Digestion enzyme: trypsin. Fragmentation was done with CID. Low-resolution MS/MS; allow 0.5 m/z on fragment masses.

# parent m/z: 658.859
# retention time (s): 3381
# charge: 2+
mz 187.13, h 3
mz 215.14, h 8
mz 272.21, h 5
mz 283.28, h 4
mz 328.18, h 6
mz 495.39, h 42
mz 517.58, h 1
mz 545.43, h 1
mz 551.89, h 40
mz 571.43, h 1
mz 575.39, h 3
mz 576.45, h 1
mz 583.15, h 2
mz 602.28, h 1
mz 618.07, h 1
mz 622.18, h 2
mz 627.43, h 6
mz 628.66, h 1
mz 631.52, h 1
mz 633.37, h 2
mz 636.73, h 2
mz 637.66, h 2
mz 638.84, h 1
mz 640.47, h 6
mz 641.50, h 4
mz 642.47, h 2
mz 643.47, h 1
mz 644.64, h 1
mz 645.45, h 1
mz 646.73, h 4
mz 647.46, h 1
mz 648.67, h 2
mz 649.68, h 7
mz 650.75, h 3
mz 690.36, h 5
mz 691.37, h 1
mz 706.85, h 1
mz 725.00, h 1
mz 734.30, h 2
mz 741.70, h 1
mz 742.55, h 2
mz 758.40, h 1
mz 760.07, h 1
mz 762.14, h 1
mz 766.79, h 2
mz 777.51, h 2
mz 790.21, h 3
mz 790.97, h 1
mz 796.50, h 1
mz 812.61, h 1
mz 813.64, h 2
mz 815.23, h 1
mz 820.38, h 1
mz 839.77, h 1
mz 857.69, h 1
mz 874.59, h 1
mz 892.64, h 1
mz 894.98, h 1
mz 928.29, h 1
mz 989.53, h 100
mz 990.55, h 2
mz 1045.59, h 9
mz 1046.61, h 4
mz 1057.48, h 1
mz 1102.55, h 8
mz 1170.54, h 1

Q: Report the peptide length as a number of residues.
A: It contains 11 residues.

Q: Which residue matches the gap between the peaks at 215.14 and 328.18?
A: Subtraction gives 113.04, which matches the residue mass of leucine or isoleucine (L/I) (113.08).

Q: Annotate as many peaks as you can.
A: 989.53 [y8] | 495.39 [y8++] | 1102.55 [y9] | 551.89 [y9++] | 215.14 [b2] | 328.18 [b3] | 187.13 [a2] | 990.55 [y8 M+1]

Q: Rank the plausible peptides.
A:
- TLIPDM[Oxidation]IQELK, very high

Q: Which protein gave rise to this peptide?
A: methylmalonyl-CoA mutase (A0A8W8MDF6), residues 675 to 685 (not unique: other genes encoding it, 2).

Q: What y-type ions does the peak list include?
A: y8 and y9.

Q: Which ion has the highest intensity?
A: The peak at m/z 989.53 comes from y8, that is, the last 8 residues (PDMIQELK), charge 1+.